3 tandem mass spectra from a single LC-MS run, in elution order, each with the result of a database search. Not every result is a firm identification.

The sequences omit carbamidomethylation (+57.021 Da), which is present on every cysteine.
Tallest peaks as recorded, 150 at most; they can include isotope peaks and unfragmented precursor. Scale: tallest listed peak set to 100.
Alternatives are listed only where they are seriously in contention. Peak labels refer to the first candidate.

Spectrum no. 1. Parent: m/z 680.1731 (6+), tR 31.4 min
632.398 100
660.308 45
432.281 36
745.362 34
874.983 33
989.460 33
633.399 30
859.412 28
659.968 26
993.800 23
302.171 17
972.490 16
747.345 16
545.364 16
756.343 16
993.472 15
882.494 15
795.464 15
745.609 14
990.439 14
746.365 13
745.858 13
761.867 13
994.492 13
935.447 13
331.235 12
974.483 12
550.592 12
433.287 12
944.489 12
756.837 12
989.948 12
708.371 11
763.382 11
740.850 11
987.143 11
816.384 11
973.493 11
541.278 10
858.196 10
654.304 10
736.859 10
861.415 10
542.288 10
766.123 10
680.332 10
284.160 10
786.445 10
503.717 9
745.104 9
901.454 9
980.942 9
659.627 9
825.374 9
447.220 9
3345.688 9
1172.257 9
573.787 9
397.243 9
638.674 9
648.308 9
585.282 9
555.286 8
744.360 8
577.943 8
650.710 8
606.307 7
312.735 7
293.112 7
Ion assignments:
- 331.235: y3 +IAK
- 432.281: y4 +T
- 545.364: y5 +I
- 632.398: y6 +S
- 795.464: y7 +Y
- 882.494: y8 +S
- 745.362: b6
- 859.412: b7 +N
- 972.490: b8 +L
- 555.286: b9 2+ +H
- 447.220: b11 3+ +TE
- 756.343: b13 2+ +GD
- 989.460: b17 2+
- 659.968: b17 3+
- 747.345: b13-H2O 2+
- 980.942: b17-NH3 2+
- 284.160: SIT-H2O internal
- 302.171: SIT internal
- 433.287: y4 M+1
- 633.399: y6 M+1
- 660.308: b17 3+ M+1
- 746.365: b6 M+1
- 973.493: b8 M+1
Candidates:
1. CTVLRDNLHTEGDHTLDVKMRPTATDTNSYSITIAK as its M+2 isotope (0.85)
2. something else (0.15)
Calculated mass: 4072.9946 Da; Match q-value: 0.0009

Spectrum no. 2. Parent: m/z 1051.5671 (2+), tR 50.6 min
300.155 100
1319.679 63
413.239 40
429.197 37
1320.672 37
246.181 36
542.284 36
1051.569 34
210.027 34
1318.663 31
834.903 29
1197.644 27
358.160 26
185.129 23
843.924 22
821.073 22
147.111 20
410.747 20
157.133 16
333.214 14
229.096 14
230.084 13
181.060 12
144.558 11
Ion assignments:
- 147.111: y1 +K
- 246.181: y2 +V
- 1318.663: y12
- 185.129: b2 +AI
- 300.155: b3 +D
- 413.239: b4 +L
- 542.284: b5 +E
- 1197.644: b11
- 834.903: b15-NH3 2+
- 157.133: a2
- 358.160: DLE internal
Candidates:
1. AIDLELKGDIENCLTAVVK as its M+1 isotope (0.90)
Calculated mass: 2100.1137 Da; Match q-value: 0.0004

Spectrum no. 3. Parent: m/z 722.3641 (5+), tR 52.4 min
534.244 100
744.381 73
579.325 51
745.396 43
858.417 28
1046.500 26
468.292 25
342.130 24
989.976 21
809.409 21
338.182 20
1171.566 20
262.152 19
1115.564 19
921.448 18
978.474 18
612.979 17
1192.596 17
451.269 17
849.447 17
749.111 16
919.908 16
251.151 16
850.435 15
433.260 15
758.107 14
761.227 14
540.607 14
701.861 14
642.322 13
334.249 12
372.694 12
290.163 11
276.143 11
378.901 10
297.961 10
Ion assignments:
- 534.244: y4
- 744.381: y6 +PI
- 372.694: y6 2+
- 858.417: y7 +N
- 1115.564: y9 +EK
- 809.409: y13 2+
- 338.182: b3 +HVT
- 451.269: b4 +L
- 579.325: b5 +Q
- 290.163: b5 2+
- 701.861: b12 2+
- 433.260: b4-H2O
- 251.151: HI internal
- 342.130: PED internal
Candidates:
1. HVTLQPEDFVVHIINMDWGMKEKNPINNMR as its M+2 isotope (0.80)
2. HVTLQPEDFVVHIIN(+0.98)MDWGMKEKNPINNMR as its M+1 isotope (0.10)
Either deamidation, or the instrument picked a heavier isotope.

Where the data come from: Species of origin: Salmo salar. The sample: material: skin mucus; time: 7 weeks of feeding. The peptides result from digestion with trypsin. Instrument and fragmentation method: Q Exactive, HCD.